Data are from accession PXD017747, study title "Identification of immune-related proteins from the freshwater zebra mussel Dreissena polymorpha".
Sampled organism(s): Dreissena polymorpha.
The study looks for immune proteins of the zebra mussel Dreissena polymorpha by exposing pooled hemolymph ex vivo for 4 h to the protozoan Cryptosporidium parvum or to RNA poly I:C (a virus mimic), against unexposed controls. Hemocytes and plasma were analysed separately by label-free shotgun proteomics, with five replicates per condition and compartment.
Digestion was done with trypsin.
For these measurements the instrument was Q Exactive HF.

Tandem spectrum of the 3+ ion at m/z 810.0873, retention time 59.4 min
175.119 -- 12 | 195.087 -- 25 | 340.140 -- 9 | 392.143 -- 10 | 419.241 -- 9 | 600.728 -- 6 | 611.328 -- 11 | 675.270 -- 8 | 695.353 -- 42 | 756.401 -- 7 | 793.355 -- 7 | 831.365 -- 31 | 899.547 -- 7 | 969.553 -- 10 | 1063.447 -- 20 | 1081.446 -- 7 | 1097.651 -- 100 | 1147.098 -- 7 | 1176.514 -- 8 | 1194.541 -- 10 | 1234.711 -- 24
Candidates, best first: {"HGYTTN[+0.9840]GVYSIHPTSLWRPLK": 0.85}
Mods: deamidation on N6
Explained intensity: 67%
Taxon: Dreissena polymorpha
Measured neutral mass: 2427.240 Da
Fragment annotation: 1097.651 = y9, 831.365 = b8, 195.087 = b2, 1234.711 = y10, 1063.447 = b10-H2O, 1194.541 = b11, 340.140 = b3-H2O, 1176.514 = b11-H2O, 675.270 = b6, 1081.446 = b10, 899.547 = y7